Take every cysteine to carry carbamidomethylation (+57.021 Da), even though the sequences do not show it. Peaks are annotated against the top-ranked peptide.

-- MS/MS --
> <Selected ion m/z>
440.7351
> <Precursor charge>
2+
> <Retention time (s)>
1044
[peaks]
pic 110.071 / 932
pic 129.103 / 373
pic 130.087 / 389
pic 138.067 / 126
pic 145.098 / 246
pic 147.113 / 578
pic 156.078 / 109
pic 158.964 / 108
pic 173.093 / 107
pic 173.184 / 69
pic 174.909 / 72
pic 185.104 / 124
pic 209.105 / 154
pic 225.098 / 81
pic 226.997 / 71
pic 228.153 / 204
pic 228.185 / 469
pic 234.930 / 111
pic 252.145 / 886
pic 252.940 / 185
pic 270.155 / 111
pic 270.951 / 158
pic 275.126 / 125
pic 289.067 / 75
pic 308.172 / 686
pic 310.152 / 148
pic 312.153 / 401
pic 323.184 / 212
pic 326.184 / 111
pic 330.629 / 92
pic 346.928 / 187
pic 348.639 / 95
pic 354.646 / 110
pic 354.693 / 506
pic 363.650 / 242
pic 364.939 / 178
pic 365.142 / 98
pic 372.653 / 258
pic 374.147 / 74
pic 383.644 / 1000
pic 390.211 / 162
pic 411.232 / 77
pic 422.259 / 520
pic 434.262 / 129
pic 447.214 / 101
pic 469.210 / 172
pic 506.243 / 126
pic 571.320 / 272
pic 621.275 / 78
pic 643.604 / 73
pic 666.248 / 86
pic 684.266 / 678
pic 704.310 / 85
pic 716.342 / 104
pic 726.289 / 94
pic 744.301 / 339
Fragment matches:
- 147.11: y1
- 434.26: y4
- 571.32: y5
- 354.69: y6(2+)
- 390.21: y7(2+)
- 173.09: b2
- 310.15: b3
- 447.21: b4
- 621.28: b6
- 129.10: y1-H2O
- 130.09: y1-NH3
- 716.34: b7-H2O
- 145.10: a2
- 110.07: imm H
Suggested sequence: TAHHSSIK
Reliability: 0.99
Alternatives: -
Modified residues: none | Molecular formula: C37H61N13O12 | Calculated mass: 879.4563 Da | Source protein: Cadherin-18 (CDH18, Q13634) | Protein positions: 25-32 | Taxon: Homo sapiens | Measured neutral mass: 879.456 Da | Residues the ladder does not order: none

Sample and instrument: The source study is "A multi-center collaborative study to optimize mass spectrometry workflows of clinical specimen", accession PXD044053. Material from Homo sapiens was analysed. The protease here was trypsin. The spectra were recorded with HCD fragmentation.